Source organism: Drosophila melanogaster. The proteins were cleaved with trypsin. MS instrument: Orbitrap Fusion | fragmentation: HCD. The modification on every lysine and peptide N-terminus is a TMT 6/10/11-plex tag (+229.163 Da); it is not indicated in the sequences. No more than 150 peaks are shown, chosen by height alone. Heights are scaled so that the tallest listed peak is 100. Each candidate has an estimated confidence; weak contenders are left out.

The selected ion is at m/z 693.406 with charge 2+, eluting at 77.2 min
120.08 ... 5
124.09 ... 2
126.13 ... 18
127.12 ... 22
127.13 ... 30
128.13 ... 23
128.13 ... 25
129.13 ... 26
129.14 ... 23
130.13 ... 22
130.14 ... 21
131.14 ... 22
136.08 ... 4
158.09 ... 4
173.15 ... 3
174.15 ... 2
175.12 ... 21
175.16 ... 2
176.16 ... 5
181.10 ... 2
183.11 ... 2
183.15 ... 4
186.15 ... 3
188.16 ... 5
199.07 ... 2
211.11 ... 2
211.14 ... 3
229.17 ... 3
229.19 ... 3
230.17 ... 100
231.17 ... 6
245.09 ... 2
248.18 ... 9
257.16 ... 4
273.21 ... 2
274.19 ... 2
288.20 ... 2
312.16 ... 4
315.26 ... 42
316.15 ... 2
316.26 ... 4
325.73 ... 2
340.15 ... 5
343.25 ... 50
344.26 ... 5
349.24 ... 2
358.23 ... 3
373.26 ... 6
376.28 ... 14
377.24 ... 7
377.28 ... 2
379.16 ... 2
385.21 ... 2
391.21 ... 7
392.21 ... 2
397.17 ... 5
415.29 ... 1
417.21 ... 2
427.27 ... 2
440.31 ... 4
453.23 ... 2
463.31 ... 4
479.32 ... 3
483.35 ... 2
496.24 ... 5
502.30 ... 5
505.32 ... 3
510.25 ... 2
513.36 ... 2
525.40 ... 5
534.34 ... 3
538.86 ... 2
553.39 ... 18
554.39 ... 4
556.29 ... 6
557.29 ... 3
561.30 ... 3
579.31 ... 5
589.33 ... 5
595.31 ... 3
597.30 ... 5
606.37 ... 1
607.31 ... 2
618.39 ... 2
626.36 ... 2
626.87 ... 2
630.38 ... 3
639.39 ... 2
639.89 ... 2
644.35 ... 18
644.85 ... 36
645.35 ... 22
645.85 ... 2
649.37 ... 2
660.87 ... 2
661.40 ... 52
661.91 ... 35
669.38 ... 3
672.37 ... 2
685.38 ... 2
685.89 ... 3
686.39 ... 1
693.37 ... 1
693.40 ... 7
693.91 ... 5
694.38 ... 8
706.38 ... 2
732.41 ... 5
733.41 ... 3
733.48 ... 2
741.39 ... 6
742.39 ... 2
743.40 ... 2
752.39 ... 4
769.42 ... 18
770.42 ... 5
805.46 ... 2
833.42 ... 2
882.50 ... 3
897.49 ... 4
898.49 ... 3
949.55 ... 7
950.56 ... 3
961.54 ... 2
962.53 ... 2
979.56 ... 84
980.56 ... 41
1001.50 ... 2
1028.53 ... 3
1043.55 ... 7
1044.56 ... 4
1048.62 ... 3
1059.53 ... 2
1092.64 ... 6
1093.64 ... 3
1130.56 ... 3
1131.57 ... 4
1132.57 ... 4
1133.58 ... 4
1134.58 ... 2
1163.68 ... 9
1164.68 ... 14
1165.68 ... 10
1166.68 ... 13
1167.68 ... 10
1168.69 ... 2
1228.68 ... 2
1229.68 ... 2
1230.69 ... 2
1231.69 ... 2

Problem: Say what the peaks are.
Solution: 175.12 [y1 +R]; 274.19 [y2 +V]; 373.26 [y3 +V]; 502.30 [y4 +E]; 589.33 [y5 +S]; 833.42 [y7 +PM[+15.9949]]; 417.21 [y7++]; 1043.55 [y9 +PL]; 343.25 [b1 +L]; 440.31 [b2 +P]; 553.39 [b3 +L]; 158.09 [y1-NH3]; 257.16 [y2-NH3]; 672.37 [y6-CH4SO]; 769.42 [y7-CH4SO]; 385.21 [y7-CH4SO++]; 882.50 [y8-CH4SO]; 979.56 [y9-CH4SO]; 733.48 [b5-CH4SO]; 949.55 [b7-CH4SO]; 1048.62 [b8-CH4SO]; 315.26 [a1]; 525.40 [a3]; 661.40 [prec-CH4SO++]; 693.40 [prec++]; 316.15 [internal-SEV]; 230.17 [intact tag]; 126.13 [reporter ion]; 127.12 [reporter ion]; 127.13 [reporter ion]; 128.13 [reporter ion]; 128.13 [reporter ion]; 129.13 [reporter ion]; 129.14 [reporter ion]; 130.13 [reporter ion]; 130.14 [reporter ion]; 131.14 [reporter ion]; 231.17 [intact tag 13C]; 316.26 [a1 13C]; 344.26 [b1 13C]; 554.39 [b3 13C]; 661.91 [prec-CH4SO++ 13C]; 693.91 [prec++ 13C]; 770.42 [y7-CH4SO 13C]; 950.56 [b7-CH4SO 13C]; 980.56 [y9-CH4SO 13C]; 1044.56 [y9 13C]

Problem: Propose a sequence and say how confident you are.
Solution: LPLPM[+15.9949]SEVVR
Probability: 0.99

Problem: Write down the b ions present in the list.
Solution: b1, b2 and b3.

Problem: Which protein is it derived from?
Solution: E1 ubiquitin-activating enzyme (Uba1, Q8T0L3), residues 1144 to 1153.

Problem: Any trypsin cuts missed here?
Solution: Zero.